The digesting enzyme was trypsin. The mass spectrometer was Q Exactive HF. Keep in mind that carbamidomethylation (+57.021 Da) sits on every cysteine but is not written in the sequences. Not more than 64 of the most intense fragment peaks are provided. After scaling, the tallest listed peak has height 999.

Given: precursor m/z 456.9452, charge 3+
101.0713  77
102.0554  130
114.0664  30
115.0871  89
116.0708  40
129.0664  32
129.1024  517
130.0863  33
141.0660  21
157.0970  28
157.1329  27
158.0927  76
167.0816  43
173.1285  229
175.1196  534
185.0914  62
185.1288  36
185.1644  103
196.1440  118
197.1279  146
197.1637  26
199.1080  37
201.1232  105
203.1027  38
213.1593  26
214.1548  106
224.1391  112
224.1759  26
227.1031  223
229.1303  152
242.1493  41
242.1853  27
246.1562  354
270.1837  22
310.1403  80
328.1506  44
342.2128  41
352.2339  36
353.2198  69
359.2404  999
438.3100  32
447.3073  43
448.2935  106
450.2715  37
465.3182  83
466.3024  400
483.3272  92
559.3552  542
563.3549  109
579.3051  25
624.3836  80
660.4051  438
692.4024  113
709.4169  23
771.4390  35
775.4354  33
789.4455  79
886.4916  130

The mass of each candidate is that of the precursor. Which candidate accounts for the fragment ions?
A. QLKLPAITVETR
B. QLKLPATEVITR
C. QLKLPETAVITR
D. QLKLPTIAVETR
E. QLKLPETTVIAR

Choose E, QLKLPETTVIAR. The b and y ion matches total 5 for A, 5 for B, 8 for C, 5 for D and 10 for E.

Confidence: very strong
Fragment matches:
359.2404	y3
559.3552	y5
175.1196	y1
660.4051	y6
466.3024	b4-NH3
246.1562	y2
173.1285	internal-TV-CO
227.1031	internal-PE
229.1303	y2-NH3
102.0554	E immonium
886.4916	y8
692.4024	b6-NH3
224.1391	b2-H2O
563.3549	b5-NH3
214.1548	a2
201.1232	internal-TV
185.1644	internal-VI-CO
483.3272	b4
465.3182	b4-H2O
310.1403	internal-PET-H2O
789.4455	y7
101.0713	a1
158.0927	y1-NH3
353.2198	b3-NH3
185.0914	internal-TT-H2O
328.1506	internal-PET
242.1493	b2
342.2128	y3-NH3
203.1027	internal-TT
199.1080	internal-PE-CO
352.2339	b3-H2O
185.1288	internal-IA
771.4390	y7-H2O
242.1853	internal-LK
157.1329	internal-IA-CO
213.1593	internal-VI
709.4169	b6